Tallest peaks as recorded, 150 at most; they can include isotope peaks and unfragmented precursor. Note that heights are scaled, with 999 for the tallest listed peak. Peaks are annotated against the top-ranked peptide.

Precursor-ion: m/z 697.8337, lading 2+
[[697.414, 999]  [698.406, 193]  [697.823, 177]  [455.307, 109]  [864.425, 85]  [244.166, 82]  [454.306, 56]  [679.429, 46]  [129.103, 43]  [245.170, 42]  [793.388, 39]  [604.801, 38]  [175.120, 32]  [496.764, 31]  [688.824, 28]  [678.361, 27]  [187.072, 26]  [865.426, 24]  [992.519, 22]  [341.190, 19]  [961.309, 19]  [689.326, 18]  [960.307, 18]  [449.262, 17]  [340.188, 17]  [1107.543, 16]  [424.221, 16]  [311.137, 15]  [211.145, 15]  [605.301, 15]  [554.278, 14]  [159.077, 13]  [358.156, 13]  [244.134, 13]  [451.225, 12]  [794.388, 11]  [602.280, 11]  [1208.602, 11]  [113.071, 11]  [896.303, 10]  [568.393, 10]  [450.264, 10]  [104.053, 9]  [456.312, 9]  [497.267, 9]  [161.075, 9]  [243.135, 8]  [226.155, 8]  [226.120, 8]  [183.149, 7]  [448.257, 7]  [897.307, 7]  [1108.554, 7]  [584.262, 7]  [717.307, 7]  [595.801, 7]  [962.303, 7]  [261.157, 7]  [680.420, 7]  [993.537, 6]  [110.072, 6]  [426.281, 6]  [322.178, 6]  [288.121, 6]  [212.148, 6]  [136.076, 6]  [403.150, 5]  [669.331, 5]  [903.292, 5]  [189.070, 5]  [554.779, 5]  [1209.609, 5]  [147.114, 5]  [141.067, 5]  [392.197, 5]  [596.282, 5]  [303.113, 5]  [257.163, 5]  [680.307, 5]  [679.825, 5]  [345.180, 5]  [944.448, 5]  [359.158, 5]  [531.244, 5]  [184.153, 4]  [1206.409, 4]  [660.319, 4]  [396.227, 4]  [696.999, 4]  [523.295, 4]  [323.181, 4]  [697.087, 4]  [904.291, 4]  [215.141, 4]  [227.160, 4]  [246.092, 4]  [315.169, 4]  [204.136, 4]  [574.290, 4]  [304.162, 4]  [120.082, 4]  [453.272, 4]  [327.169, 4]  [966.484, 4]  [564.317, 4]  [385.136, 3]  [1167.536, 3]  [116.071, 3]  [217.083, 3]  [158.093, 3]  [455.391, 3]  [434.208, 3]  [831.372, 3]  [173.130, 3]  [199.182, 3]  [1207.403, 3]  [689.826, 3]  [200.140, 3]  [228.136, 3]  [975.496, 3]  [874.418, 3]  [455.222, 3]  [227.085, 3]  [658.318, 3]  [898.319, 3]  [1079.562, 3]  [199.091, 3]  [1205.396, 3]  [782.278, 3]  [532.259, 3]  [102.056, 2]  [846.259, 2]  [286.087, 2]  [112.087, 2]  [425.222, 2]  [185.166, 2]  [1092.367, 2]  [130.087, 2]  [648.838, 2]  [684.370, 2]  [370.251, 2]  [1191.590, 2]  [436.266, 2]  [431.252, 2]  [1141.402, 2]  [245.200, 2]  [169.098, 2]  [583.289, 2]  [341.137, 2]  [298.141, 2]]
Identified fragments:
- y1 +R, 175.120
- y2 +E, 304.162
- y4 +IF, 564.317
- y5 +N, 678.361
- y6 +D, 793.388
- y7 +A, 864.425
- y8 +K, 992.519
- y8(2+), 496.764
- y9 +D, 1107.543
- y9(2+), 554.278
- y10 +T, 1208.602
- y10(2+), 604.801
- b2 +GE, 187.072
- b3 +T, 288.121
- b4 +D, 403.150
- b5 +K, 531.244
- b6 +A, 602.280
- b7 +D, 717.307
- y1-NH3, 158.093
- y3-NH3, 434.208
- y8-NH3, 975.496
- y10-H2O(2+), 595.801
- y10-NH3(2+), 596.282
- y11-H2O(2+), 660.319
- b4-H2O, 385.136
- a2, 159.077
- a6, 574.290
- parent-H2O(2+), 688.824
- internal-DKA, 315.169
- internal-TDK-H2O, 327.169
- internal-TDK, 345.180
- imm E, 102.056
- imm R-NH3, 112.087
- imm F, 120.082
- y8(2+) 13C, 497.267
- y9(2+) 13C, 554.779
- y10(2+) 13C, 605.301
- parent-H2O(2+) 13C, 689.326
- parent-H2O(2+) 13C2, 689.826
- y6 13C, 794.388
- y7 13C, 865.426
- y9 13C, 1108.554
- y10 13C, 1209.609
Matches:
1. GETDKADNIFER, probability 0.99
Formula: C58H91N17O23; Share of listed intensity explained: 20%; Residues whose order the peaks leave open: G1-E2, I9-F10

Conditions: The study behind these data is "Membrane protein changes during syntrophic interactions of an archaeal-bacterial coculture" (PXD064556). The study covers Nitratidesulfovibrio vulgaris str. Hildenborough and Methanococcus maripaludis S2. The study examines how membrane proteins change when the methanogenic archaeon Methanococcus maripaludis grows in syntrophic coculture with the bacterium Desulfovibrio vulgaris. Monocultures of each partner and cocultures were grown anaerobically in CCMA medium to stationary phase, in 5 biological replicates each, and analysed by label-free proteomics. The sample: material: whole cells; medium: CCMA medium, anaerobic, 37 °C; time: stationary phase. Cleaved with trypsin. MS instrument: Orbitrap Exploris 480 | fragmentation: HCD.